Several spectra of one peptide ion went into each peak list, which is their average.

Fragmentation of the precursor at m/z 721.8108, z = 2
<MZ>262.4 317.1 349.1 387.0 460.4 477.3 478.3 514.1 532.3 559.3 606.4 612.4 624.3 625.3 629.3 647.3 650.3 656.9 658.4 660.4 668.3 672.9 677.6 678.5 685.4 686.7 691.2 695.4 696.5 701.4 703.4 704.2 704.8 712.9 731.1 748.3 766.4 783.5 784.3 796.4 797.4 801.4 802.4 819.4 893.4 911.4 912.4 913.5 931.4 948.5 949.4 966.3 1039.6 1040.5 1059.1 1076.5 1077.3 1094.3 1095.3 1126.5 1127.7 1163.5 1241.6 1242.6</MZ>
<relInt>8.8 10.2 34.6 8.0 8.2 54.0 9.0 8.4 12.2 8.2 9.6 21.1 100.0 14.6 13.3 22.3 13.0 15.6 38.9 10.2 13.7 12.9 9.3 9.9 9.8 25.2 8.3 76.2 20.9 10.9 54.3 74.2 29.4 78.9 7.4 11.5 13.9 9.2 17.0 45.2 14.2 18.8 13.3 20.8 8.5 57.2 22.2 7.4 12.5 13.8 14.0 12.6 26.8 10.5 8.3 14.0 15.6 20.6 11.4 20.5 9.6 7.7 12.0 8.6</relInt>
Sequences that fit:
- SNDSQDTAFQSSR [99%]
Modifications: none; Elemental formula: C56H87N19O26; Protein match: Enhancer of mRNA-decapping protein 4-like protein pdc1 (pdc1, O13892); Protein positions: 152-164; Stretches of unproven order: S1-N2, S12-R13
Identified fragments: y2 (262.4); y3 (349.1); y4 (477.3); y5 (624.3); y6 (695.4); y7 (796.4); y8 (911.4); y9 (1039.6); y10 (1126.5); y11 (1241.6); b3 (317.1); b5 (532.3); b6 (647.3); b7 (748.3); b8 (819.4); b9 (966.3); b10 (1094.3); y5-H2O (606.4); y8-H2O (893.4); b4-NH3 (387.0); b5-H2O (514.1); b6-H2O (629.3); b7-NH3 (731.1); b8-H2O (801.4); b9-H2O (948.5); b9-NH3 (949.4); b10-H2O (1076.5); b11-H2O (1163.5); parent-H2O^2 (712.9); y4 M+1 (478.3); y5 M+1 (625.3); y6 M+1 (696.5); y7 M+1 (797.4); y8 M+1 (912.4); y9 M+1 (1040.5); b10 M+1 (1095.3); y10 M+1 (1127.7); y11 M+1 (1242.6)

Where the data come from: The material is from Schizosaccharomyces pombe. Tandem mass spectra were obtained by CID. Expect fragment mass errors of up to 0.5 m/z.